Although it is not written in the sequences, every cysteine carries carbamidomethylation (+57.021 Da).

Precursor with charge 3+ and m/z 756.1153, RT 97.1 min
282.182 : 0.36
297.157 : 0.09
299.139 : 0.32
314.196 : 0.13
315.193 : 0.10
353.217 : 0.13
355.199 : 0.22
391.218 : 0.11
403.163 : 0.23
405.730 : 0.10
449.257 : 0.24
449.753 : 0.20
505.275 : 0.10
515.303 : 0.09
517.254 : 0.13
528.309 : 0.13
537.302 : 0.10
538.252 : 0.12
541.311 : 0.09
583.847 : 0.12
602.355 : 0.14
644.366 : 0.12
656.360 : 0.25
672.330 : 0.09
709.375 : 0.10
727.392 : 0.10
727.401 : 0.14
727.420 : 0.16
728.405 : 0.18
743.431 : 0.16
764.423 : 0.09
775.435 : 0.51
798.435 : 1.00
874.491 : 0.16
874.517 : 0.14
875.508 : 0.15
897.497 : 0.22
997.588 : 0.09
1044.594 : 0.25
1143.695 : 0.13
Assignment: IIPAIATTTAAVVGLVCLELLK (long shot); or IIPAIATTTAAVVGLVCLELIK (long shot)
Matched peaks (best match): 775.435 [y(6)], 874.517 [y(7)], 1044.594 [y(9)], 1143.695 [y(10)], 743.431 [y(14)++]

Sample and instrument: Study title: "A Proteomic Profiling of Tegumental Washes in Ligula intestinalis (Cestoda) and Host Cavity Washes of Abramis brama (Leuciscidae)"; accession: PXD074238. Experimental condition: extract: PBS wash with protease inhibitors. Digestion protease: trypsin. The data come from timsTOF Pro.